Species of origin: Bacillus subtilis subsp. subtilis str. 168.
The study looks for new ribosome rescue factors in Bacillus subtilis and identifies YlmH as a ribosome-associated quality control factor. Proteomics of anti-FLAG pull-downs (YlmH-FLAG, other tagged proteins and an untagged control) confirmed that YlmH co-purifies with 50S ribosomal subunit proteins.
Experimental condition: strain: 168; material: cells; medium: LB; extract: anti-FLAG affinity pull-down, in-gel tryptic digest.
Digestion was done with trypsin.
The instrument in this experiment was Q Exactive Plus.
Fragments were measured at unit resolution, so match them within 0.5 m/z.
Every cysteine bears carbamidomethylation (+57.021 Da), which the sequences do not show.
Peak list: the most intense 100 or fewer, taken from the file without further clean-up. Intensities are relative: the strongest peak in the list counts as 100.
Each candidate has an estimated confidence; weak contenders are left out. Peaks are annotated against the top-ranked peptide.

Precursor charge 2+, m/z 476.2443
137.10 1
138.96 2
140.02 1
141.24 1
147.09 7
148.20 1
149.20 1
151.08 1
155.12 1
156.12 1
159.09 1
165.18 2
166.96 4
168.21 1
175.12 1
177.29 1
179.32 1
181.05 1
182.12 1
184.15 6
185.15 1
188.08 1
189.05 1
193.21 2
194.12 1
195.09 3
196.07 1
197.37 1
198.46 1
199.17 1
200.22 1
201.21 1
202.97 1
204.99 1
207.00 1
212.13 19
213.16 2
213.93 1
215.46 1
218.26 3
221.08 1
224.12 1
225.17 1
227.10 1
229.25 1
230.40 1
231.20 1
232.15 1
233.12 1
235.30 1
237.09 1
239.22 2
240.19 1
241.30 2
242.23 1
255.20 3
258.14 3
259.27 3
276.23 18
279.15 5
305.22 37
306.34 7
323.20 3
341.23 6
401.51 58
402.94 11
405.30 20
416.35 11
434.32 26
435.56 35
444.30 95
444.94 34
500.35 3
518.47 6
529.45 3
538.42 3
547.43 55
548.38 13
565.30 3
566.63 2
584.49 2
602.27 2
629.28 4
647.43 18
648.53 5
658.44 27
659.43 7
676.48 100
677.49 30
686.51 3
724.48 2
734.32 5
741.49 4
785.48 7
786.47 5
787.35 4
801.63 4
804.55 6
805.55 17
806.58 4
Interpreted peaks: 147.09 y1 +K, 218.26 y2 +A, 305.22 y3 +S, 434.32 y4 +E, 547.43 y5 +I, 676.48 y6 +Q[Deamidated], 804.55 y7 +K, 402.94 y7 2+, 276.23 b2 +M[Oxidation]K, 405.30 b3 +Q[Deamidated], 518.47 b4 +I, 647.43 b5 +E, 805.55 b7 +SA, 416.35 y4-H2O, 529.45 y5-H2O, 658.44 y6-H2O, 258.14 b2-H2O, 259.27 b2-NH3, 500.35 b4-H2O, 548.38 y5 13C, 648.53 b5 13C, 677.49 y6 13C, 806.58 b7 13C
Interpretation: M[Oxidation]KQ[Deamidated]IESAK (0.99)
PTMs: oxidation on M1 and deamidation on Q3
Mass error: -0.2 ppm
Explained intensity: 54%
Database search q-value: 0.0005
Source protein: 23S rRNA (guanosine(2553)-2'-O)-methyltransferase RlmP (rlmP, P94538)
Organism: Bacillus subtilis
Observed mass: 950.474 Da
Order not fixed by the main ion series: none